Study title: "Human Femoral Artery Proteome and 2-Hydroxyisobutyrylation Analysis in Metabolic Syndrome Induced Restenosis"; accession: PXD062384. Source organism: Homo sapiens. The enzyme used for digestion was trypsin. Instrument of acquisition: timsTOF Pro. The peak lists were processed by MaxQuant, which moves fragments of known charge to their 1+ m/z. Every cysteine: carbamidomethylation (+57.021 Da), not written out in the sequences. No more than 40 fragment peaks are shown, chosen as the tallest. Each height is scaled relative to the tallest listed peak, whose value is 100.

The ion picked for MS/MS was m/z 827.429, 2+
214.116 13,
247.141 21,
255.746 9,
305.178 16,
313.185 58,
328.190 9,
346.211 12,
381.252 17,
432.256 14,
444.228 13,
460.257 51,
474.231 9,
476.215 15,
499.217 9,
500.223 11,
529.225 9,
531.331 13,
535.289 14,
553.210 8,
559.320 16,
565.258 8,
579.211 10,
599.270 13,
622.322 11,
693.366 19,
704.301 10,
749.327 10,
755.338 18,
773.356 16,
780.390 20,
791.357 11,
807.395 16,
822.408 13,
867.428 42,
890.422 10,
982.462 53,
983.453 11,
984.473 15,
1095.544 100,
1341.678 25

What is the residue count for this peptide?
It contains 16 residues.

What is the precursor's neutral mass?
The neutral mass is 1652.843 Da, from (m/z − 1.00728) × 2.

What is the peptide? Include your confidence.
NVVFVLDSSASMVGTK (confidence 99%)

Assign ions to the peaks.
214.12 is b2, 305.18 is y3, 313.19 is b3, 346.21 is int(VVF), 460.26 is b4, 531.33 is a5, 535.29 is y5, 559.32 is b5, 622.32 is y6, 693.37 is y7, 780.39 is y8, 867.43 is y9, 982.46 is y10, 1095.54 is y11, 1341.68 is y13

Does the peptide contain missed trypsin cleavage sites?
None.